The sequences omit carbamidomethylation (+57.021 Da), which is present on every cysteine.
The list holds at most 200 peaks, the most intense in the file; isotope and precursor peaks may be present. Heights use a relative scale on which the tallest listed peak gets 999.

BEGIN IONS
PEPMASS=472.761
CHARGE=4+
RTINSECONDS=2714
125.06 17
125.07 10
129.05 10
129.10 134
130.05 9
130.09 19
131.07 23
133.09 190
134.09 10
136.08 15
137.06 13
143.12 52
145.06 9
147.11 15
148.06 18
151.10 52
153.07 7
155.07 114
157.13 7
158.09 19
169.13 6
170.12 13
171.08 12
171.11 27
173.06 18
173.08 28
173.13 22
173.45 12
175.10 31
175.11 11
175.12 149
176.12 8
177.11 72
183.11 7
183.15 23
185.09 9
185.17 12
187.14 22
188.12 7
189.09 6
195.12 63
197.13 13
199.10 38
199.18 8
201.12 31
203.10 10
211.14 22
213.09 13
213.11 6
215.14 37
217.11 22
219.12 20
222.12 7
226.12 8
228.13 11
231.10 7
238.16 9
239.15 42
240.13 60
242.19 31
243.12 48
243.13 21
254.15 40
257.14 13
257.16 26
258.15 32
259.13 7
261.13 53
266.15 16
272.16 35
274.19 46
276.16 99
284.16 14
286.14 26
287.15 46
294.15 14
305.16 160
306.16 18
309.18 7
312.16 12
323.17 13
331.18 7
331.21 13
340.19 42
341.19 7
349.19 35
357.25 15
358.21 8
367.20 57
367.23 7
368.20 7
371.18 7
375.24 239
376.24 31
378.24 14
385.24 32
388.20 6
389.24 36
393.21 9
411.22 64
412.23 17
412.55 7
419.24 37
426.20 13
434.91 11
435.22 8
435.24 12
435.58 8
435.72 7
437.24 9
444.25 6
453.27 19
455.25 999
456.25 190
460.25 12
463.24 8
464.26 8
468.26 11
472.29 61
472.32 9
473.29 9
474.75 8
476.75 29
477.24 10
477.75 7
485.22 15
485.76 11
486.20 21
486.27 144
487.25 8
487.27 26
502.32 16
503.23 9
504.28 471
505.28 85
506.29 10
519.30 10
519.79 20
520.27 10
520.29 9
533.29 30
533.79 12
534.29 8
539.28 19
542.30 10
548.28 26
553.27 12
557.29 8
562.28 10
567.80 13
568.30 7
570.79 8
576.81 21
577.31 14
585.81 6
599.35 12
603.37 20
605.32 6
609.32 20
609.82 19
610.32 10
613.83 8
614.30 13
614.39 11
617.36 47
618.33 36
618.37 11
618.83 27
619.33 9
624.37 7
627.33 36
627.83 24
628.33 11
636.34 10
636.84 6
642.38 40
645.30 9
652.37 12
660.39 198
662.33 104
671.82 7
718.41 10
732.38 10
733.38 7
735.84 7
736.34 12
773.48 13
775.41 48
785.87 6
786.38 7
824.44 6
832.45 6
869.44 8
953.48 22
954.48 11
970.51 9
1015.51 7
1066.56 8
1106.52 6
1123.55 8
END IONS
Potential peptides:
#1 QKMDKPLEISTIETVR (prob. 90%)
Modified residues: none; Monoisotopic mass: 1887.0135 Da; Bonds covered: 11 of 15; Source protein: Two-component system response regulator (SMUL_0314, A0AA86AJC0); Position in protein: 196-211; Taxon: Sulfurospirillum multivorans; Observed mass: 1887.015 Da; Order taken from the database: Q1-K2, K5-E8
Ions assigned: 158.09 -> y1-NH3, 175.12 -> y1, 176.12 -> y1+i, 188.12 -> y3²⁺, 239.15 -> b2-H2O, 240.13 -> b2-NH3, 257.16 -> b2, 274.19 -> y2, 309.18 -> y5²⁺, 340.19 -> int(PLE), 341.19 -> int(PLE)+i, 358.21 -> y3-NH3, 371.18 -> b3-NH3, 375.24 -> y3, 376.24 -> y3+i, 388.20 -> b3, 453.27 -> int(PLEI), 468.26 -> p-H2O⁴⁺, 476.75 -> b8-H2O²⁺, 477.24 -> b8-NH3²⁺, 477.75 -> b8-NH3²⁺+i, 485.22 -> b4-H2O, 485.76 -> b8²⁺, 486.20 -> b4-NH3, 486.27 -> y4-H2O, 487.25 -> y4-NH3, 487.27 -> y4-H2O+i, 503.23 -> b4, 504.28 -> y4, 505.28 -> y4+i, 506.29 -> y4+2i, 533.29 -> b9-H2O²⁺, 542.30 -> b9²⁺, 576.81 -> b10-H2O²⁺, 577.31 -> b10-H2O²⁺+i, 585.81 -> b10²⁺, 599.35 -> y5-H2O, 614.30 -> b5-NH3, 617.36 -> y5, 618.37 -> y5+i, 627.33 -> b11-H2O²⁺, 627.83 -> b11-H2O²⁺+i, 628.33 -> b11-H2O²⁺+2i, 636.34 -> b11²⁺, 636.84 -> b11²⁺+i, 718.41 -> y6, 824.44 -> b7-NH3, 953.48 -> b8-NH3, 954.48 -> b8-NH3+i, 970.51 -> b8, 1066.56 -> b9-NH3

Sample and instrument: Organisms in this study: Sulfurospirillum multivorans and Sulfurospirillum cavolei NBRC 109482. The sample: material: cells; extract: crude extract, short SDS gel cleanup. The protease used was trypsin. Measured on Orbitrap Fusion (HCD).